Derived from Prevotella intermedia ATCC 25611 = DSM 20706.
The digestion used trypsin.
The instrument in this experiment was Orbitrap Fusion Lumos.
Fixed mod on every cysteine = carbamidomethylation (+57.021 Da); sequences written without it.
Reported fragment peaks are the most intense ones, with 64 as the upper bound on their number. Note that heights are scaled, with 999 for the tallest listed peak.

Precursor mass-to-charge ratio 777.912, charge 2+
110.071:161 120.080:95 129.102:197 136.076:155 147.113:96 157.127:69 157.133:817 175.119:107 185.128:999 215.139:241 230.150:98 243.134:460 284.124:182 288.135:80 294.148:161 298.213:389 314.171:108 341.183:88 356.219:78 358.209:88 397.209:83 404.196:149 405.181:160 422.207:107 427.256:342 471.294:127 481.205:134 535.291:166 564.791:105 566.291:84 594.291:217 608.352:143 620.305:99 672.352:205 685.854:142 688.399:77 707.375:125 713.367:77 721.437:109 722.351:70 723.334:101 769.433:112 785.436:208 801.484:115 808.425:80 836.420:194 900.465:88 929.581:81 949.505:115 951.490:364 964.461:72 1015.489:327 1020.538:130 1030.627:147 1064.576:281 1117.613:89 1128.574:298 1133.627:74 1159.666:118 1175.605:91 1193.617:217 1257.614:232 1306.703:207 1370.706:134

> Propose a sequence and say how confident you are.
AILEIDDLHIQM(ox)K
Posterior probability: 0.99

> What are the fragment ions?
185.128: b2; 157.133: a2; 243.134: internal-LE; 298.213: b3; 951.490: y8-CH4SO; 427.256: b4; 1015.489: y8; 1128.574: y9; 1064.576: y9-CH4SO; 215.139: internal-LE-CO; 1257.614: y10; 1193.617: y10-CH4SO; 785.436: y6; 1306.703: y11-CH4SO; 672.352: y5; 129.102: y1-H2O; 535.291: y4; 110.071: imm H; 294.148: y2; 405.181: y3-NH3; 404.196: y3-H2O; 608.352: y5-CH4SO; 685.854: y11++; 481.205: internal-DDLH; 1370.706: y11; 1020.538: b9; 471.294: y4-CH4SO; 721.437: y6-CH4SO; 422.207: y3; 564.791: y9++; 620.305: y10-H2O++; 230.150: y2-CH4SO; 147.113: y1; 358.209: y3-CH4SO; 900.465: y7; 356.219: internal-ILE; 1133.627: b10

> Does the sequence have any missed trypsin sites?
None were missed.